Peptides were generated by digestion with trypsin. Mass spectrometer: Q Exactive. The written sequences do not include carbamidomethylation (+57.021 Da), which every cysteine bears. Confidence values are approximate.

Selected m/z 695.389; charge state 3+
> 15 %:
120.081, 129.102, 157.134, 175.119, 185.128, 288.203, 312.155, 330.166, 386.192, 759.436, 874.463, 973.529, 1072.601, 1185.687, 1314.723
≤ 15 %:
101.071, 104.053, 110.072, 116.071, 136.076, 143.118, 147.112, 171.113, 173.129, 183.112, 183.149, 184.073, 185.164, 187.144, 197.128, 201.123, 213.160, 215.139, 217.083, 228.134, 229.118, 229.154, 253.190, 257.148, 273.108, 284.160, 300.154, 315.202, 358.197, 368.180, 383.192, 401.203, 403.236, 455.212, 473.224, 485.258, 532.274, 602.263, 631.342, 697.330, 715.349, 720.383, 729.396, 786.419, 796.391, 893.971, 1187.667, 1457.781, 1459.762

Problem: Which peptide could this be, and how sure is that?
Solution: IALDTLE[Methyl]ELVVDKVEDLR (85%); IALDTLEE[Methyl]LVVDKVEDLR (5%)

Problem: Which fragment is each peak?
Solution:
y(1)	175.12
y(2)	288.20
y(3)	403.24
y(4)	532.27
y(5)	631.34
y(6)	759.44
y(7)	874.46
y(8)	973.53
y(9)	1072.60
y(10)	1185.69
y(11)	1314.72
y(12)	1457.78
y(12)(2+)	729.40
y(15)(2+)	893.97
b(2)	185.13
y(12)-H2O(2+)	720.38
a(2)	157.13
internal LV-CO	185.16
internal TL-CO	187.14
internal TL-H2O	197.13
internal LD-CO	201.12
internal LV	213.16
internal TL	215.14
internal DT	217.08
internal LD	229.12
internal LE[Methyl]-CO	229.15
internal LE[Methyl]	257.15
internal E[Methyl]E	273.11
internal ALD	300.15
internal LDT-H2O	312.16
internal LDT	330.17
internal TLE[Methyl]	358.20
internal LE[Methyl]E-H2O	368.18
internal LE[Methyl]E	386.19
internal ALDT	401.20
internal DTLE[Methyl]	473.22
internal E[Methyl]ELV	485.26

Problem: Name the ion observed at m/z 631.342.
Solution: The ion observed at m/z 631.342 is y(5). It represents the last 5 residues (VEDLR), charge 1+.

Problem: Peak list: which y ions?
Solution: y1, y2, y3, y4, y5, y6, y7, y8, y9, y10, y11, y12 and y15.

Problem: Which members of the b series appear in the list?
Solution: b2.